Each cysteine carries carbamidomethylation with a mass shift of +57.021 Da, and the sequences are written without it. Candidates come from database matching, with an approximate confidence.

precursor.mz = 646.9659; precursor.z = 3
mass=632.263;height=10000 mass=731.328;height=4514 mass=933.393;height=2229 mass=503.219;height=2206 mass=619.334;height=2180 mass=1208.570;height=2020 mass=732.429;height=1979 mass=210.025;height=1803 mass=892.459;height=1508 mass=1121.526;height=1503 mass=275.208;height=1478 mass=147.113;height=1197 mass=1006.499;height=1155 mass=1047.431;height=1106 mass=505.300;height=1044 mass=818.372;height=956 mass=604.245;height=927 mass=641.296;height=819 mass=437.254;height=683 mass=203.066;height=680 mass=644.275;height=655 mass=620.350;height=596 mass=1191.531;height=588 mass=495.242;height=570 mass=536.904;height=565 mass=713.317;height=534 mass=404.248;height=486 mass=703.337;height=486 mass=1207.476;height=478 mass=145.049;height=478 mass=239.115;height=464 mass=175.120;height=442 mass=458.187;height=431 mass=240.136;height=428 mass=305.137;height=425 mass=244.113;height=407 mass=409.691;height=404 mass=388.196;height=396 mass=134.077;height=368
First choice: RGSSDEVSDNCINTEKK [high, 99%]
PTMs: only the fixed ones
Formula: C75H127N25O33S
Monoisotopic mass: 1937.8749 Da
Mass error: +0.5 ppm
Explained intensity: 85%
Bond coverage: 13 of 16
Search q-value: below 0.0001
Residues whose order the peaks leave open: R1-S4
Peak identities:
mass=632.263;height=10000[b6] mass=731.328;height=4514[b7] mass=933.393;height=2229[b9] mass=503.219;height=2206[b5] mass=619.334;height=2180[y5] mass=1208.570;height=2020[y10] mass=732.429;height=1979[y6] mass=210.025;height=1803[unassigned] mass=892.459;height=1508[y7] mass=1121.526;height=1503[y9] mass=275.208;height=1478[y2] mass=147.113;height=1197[y1] mass=1006.499;height=1155[y8] mass=1047.431;height=1106[b10] mass=505.300;height=1044[y4] mass=818.372;height=956[b8] mass=604.245;height=927[b11^2+] mass=641.296;height=819[p-17^3+] mass=437.254;height=683[unassigned] mass=203.066;height=680[int. SD] mass=644.275;height=655[unassigned] mass=620.350;height=596[unassigned] mass=1191.531;height=588[y10-17] mass=495.242;height=570[y8-17^2+] mass=536.904;height=565[unassigned] mass=713.317;height=534[b7-18] mass=404.248;height=486[y3] mass=703.337;height=486[a7] mass=1207.476;height=478[b11] mass=145.049;height=478[unassigned] mass=239.115;height=464[unassigned] mass=175.120;height=442[unassigned] mass=458.187;height=431[b9-18^2+] mass=240.136;height=428[unassigned] mass=305.137;height=425[unassigned] mass=244.113;height=407[unassigned] mass=409.691;height=404[b8^2+] mass=388.196;height=396[b4] mass=134.077;height=368[unassigned]

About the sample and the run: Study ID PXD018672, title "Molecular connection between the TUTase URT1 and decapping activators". The sample under study is from Arabidopsis thaliana. Enzyme: trypsin.